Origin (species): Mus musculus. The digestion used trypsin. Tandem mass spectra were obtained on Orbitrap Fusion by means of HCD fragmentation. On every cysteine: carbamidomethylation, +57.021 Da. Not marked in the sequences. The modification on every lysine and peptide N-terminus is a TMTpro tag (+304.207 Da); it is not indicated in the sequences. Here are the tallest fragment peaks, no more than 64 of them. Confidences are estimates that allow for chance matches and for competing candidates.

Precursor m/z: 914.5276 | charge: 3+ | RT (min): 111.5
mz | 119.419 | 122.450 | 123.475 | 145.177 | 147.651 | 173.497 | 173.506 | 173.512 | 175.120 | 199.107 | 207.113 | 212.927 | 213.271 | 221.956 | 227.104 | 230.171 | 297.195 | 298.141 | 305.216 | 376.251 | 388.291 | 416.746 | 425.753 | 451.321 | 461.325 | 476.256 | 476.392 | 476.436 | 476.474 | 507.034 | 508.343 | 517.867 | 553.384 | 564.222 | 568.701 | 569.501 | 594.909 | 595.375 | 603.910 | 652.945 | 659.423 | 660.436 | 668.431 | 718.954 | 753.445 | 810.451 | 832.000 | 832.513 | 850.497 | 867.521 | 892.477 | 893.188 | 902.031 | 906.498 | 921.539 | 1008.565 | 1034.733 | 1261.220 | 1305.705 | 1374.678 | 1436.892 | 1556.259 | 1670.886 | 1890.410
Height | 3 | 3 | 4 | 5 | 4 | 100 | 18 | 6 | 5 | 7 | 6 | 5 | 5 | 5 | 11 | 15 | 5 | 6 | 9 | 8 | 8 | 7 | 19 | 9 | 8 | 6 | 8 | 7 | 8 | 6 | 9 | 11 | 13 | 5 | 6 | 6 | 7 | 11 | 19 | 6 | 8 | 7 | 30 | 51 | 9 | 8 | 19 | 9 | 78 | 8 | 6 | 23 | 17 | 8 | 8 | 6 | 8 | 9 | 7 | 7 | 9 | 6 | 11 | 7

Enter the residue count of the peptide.
A total of 19 residues.

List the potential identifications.
KALLATETPEASAPGTSGK
Confidence: 90%

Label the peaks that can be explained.
TP internal at 199.107, PE internal at 227.104, PEA internal at 298.141, intact tag at 305.216, y6-H2O++ at 416.746, y6++ at 425.753, y1+ at 451.321, b3++ at 461.325, y2+ at 508.343, b4++ at 517.867, b5++ at 553.384, b6-H2O++ at 594.909, y3+ at 595.375, b6++ at 603.910, b7-H2O++ at 659.423, b7++ at 668.431, b8++ at 718.954, y5+ at 753.445, b10++ at 832.000, y6+ at 850.497, b11++ at 867.521, b12-H2O++ at 902.031, y7+ at 921.539, y8+ at 1008.565, b4+ at 1034.733, y11+ at 1305.705, b8+ at 1436.892

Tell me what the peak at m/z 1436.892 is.
At m/z 1436.892 the ion is b8+, which denotes the first 8 residues (KALLATET), charge 1+.

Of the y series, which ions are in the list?
y1, y2, y3, y5, y6, y7, y8 and y11.